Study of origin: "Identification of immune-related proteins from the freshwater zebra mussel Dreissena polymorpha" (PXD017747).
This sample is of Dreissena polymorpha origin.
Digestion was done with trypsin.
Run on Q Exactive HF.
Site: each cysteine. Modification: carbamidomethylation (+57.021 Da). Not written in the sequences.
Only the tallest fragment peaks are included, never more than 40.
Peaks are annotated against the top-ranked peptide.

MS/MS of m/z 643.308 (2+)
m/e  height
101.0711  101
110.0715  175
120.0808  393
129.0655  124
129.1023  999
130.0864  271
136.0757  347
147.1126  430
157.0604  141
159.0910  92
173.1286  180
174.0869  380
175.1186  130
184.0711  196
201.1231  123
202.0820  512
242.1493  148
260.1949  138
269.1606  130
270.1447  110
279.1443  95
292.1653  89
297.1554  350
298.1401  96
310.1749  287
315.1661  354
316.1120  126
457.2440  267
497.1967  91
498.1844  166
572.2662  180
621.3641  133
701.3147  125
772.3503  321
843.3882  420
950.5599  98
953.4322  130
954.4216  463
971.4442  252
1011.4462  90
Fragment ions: Imm-Q (101.0711) | Imm-F (120.0808) | y1-18 (129.1023) | y1-17 (130.0864) | Imm-Y (136.0757) | y1 (147.1126) | internal-SI-28 (173.1286) | a2 (174.0869) | b2-18 (184.0711) | internal-SI (201.1231) | b2 (202.0820) | internal-IQ (242.1493) | y2-18 (292.1653) | b3-18 (297.1554) | b3-17 (298.1401) | y2 (310.1749) | b3 (315.1661) | internal-AED (316.1120) | y3 (457.2440) | y4 (572.2662) | y5 (701.3147) | y6 (772.3503) | y7 (843.3882) | y8-18 (953.4322) | y8-17 (954.4216) | y8 (971.4442)
Best hit: NSIQAAEDFYK (firm, 99%)
Mods: none; Explained intensity: 81%; Backbone bonds with an ion: 9 of 10; Source protein: C-type lectin domain-containing protein (DPMN_100978, A0A9D4LHW8); Location: 87-97; Organism: Dreissena polymorpha; Precursor neutral mass: 1284.601 Da